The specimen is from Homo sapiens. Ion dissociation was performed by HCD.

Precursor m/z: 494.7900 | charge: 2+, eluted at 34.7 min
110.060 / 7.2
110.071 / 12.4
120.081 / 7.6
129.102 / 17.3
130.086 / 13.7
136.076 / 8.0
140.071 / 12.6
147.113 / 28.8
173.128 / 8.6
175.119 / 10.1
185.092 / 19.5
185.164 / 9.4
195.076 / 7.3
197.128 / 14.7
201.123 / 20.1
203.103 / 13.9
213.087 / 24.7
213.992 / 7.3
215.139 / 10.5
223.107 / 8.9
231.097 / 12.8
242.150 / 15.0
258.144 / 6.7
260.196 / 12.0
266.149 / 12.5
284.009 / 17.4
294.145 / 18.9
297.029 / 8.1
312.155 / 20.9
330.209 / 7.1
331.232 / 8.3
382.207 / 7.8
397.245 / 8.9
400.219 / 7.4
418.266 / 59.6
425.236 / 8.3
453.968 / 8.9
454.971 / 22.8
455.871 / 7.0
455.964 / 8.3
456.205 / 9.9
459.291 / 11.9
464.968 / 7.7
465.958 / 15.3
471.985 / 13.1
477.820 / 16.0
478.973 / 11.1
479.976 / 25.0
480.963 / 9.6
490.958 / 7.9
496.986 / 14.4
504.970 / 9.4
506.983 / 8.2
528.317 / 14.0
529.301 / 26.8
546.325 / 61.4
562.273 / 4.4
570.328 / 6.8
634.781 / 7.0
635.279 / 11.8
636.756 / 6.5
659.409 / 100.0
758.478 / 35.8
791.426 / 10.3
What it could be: {"ETVLQSAIK": "probable"}
Elemental formula: C43H77N11O15
Precursor error: +5.4 ppm
Share of listed intensity explained: 52%
Backbone bonds with an ion: 7 of 8
What each peak is: 147.113 y1, 260.196 y2, 331.232 y3, 418.266 y4, 546.325 y5, 659.409 y6, 330.209 y6 2+, 758.478 y7, 231.097 b2, 129.102 y1-H2O, 130.086 y1-NH3, 201.123 y4-NH3 2+, 528.317 y5-H2O, 529.301 y5-NH3, 213.087 b2-H2O, 312.155 b3-H2O, 425.236 b4-H2O, 203.103 a2, 242.150 LQ internal, 400.219 LQSA internal